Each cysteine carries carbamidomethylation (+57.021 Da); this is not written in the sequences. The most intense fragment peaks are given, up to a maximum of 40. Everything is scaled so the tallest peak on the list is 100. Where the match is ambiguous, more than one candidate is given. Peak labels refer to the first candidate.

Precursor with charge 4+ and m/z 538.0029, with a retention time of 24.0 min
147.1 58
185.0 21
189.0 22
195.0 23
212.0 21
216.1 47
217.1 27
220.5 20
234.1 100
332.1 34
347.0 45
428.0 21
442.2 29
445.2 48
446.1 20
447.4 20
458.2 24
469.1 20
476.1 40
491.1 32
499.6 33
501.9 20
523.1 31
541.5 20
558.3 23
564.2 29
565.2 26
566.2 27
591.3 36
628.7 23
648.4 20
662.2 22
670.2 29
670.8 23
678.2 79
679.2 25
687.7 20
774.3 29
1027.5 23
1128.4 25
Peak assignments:
147.1 → y1 +K
234.1 → y2 +S
347.0 → y3 +L
476.1 → y4 +E
591.3 → y5 +D
678.2 → y6 +S
445.2 → b4
558.3 → b5 +L
774.3 → b7 +TD
499.6 → b9^2 +HS
564.2 → b10^2 +E
628.7 → b11^2 +E
216.1 → y2-18
458.2 → y4-18
212.0 → b2-18
428.0 → b4-17
670.2 → b12-18^2
Candidate peptides:
* KTSQLTDHSEETNSDELSK	high, 99%
Mods: none
Molecular formula: C86H141N25O39
Calculated monoisotopic mass: 2147.9818 Da
Error: +0.3 ppm
Explained intensity: 55%
Backbone bonds with an ion: 12 of 18
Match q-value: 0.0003
Order not shown by the fragments: K1-Q4, T6-D7, H8-S9, T12-N13

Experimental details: The digest was prepared with trypsin. Fragmentation mode: HCD. Fragment m/z values are accurate only to about 0.5.